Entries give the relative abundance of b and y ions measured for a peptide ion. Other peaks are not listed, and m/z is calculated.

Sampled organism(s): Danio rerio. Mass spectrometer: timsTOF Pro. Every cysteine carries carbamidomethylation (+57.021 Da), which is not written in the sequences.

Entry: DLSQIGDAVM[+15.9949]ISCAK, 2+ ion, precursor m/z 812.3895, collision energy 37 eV
378.181 100 y3
444.209 72 b4
465.213 44 y4
557.293 25 b5
578.297 54 y5
725.332 26 y6
800.378 29 b8
824.400 25 y7
899.447 22 b9
1010.465 14 y9
1067.486 32 y10
1180.570 32 y11

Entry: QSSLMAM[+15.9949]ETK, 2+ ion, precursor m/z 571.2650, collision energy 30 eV
248.160 54 y2
303.130 69 b3
416.214 100 b4
524.238 64 y4
595.276 15 y5
618.292 30 b6
726.316 71 y6
839.400 44 y7
926.432 46 y8
1013.464 55 y9

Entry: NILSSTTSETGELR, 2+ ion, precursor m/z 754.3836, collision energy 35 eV
228.134 68 b2
288.203 32 y2
341.218 100 b3
417.246 9 y3
428.250 20 b4
474.267 24 y4
515.282 6 b5
575.315 53 y5
616.330 16 b6
704.357 31 y6
717.378 9 b7
791.389 80 y7
804.410 2 b8
892.437 74 y8
933.452 6 b9
993.485 43 y9
1034.500 3 b10
1080.517 25 y10
1167.549 63 y11
1220.564 12 b12
1280.633 26 y12
1333.648 3 b13

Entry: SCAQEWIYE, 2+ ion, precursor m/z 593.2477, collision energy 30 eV
248.070 30 b2
311.124 77 y2
319.107 14 b3
424.208 100 y3
447.166 60 b4
576.208 56 b5
610.287 23 y4
739.330 30 y5
762.288 52 b6
875.372 73 b7

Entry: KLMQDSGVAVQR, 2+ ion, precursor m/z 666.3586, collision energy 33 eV
242.186 36 b2
303.178 16 y2
373.227 48 b3
402.246 15 y3
473.283 37 y4
501.285 28 b4
572.352 31 y5
616.312 57 b5
629.373 41 y6
703.344 16 b6
716.405 100 y7
760.366 34 b7
831.432 43 y8
859.434 35 b8
930.471 16 b9
959.490 41 y9
1029.540 21 b10
1090.531 8 y10
1157.598 6 b11
1203.615 27 y11

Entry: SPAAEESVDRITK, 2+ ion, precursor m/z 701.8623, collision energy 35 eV
248.160 22 y2
256.129 37 b3
327.166 46 b4
361.245 12 y3
456.209 63 b5
517.346 80 y4
585.251 37 b6
632.373 58 y5
672.284 17 b7
731.441 34 y6
771.352 3 b8
818.473 100 y7
886.379 22 b9
947.516 73 y8
1042.480 15 b10
1076.558 57 y9
1147.595 39 y10
1155.564 17 b11
1218.632 35 y11
1256.612 12 b12

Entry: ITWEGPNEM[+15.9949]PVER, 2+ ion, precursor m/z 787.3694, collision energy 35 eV
215.139 30 b2
304.162 72 y2
401.218 100 b3
403.230 49 y3
500.283 72 y4
530.261 58 b4
587.282 38 b5
647.318 93 y5
684.335 14 b6
776.361 76 y6
890.404 30 y7
987.456 96 y8
1044.478 56 y9
1074.456 73 b9
1173.521 25 y10
1270.577 13 b11
1399.620 41 b12